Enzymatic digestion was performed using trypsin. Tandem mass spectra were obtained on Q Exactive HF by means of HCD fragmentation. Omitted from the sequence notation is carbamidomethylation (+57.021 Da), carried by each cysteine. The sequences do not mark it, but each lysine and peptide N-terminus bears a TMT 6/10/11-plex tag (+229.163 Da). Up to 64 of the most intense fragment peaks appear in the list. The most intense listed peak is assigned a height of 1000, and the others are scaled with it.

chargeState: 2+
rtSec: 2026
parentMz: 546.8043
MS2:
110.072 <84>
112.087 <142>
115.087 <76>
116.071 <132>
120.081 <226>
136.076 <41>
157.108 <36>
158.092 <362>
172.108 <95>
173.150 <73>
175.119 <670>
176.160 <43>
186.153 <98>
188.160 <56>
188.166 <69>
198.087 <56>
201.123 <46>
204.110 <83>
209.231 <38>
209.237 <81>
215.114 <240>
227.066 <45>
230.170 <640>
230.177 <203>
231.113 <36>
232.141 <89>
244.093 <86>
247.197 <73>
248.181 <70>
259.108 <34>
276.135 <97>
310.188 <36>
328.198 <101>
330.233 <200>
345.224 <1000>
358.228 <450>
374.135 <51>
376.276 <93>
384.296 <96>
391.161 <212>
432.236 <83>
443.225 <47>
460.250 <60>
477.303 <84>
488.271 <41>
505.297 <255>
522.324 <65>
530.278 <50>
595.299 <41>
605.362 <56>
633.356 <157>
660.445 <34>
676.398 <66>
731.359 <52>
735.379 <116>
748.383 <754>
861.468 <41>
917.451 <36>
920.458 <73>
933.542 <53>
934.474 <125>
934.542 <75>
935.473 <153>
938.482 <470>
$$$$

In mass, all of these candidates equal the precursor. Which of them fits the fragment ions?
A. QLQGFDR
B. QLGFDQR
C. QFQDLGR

C
Ion types: b and y; matched: 3 for A, 3 for B and 10 for C.

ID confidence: confident, 99%
Fragment annotation: 112.087: imm(R-NH3) | 120.081: imm(F) | 157.108: y1-H2O | 158.092: y1-NH3 | 175.119: y1 | 215.114: y2-NH3 | 230.170: tag ion | 232.141: y2 | 244.093: int(QD) | 276.135: int(FQ) | 328.198: y3-NH3 | 330.233: a1 | 345.224: y3 | 358.228: b1 | 391.161: int(FQD) | 443.225: y4-NH3 | 460.250: y4 | 477.303: a2 | 488.271: b2-NH3 | 505.297: b2 | 605.362: a3 | 633.356: b3 | 731.359: b4-NH3 | 735.379: y6 | 748.383: b4 | 861.468: b5